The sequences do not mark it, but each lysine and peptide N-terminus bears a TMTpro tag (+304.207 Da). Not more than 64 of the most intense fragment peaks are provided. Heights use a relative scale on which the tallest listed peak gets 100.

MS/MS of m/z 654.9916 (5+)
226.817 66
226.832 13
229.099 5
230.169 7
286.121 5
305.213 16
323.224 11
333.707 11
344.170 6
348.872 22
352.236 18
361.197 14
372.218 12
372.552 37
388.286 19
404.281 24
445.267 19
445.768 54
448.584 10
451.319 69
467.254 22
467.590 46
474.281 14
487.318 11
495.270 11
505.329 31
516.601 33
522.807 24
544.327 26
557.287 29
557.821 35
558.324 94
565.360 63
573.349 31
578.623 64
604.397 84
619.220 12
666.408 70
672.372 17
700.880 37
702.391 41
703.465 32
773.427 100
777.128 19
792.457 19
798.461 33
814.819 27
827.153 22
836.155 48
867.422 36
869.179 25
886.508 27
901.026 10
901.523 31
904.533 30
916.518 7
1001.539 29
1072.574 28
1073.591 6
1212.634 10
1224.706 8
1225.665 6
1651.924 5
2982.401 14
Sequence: VTVVATGIGM(ox)DKRPEITLVTNK (fairly high, 90%)
Theoretical neutral mass: 3269.9203 Da
Bonds covered: 9 of 21
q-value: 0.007
Matched peaks: tag ion = 305.21, y3^2 = 333.71, b1 = 404.28, y1 = 451.32, b2-18 = 487.32, b2 = 505.33, y2 = 565.36, b3 = 604.40, y3 = 666.41, b4 = 703.47, b17^3 = 798.46, b18^3 = 836.16, b19^3 = 869.18

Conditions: Cleavage enzyme: trypsin. Instrument for these spectra: Orbitrap Fusion Lumos.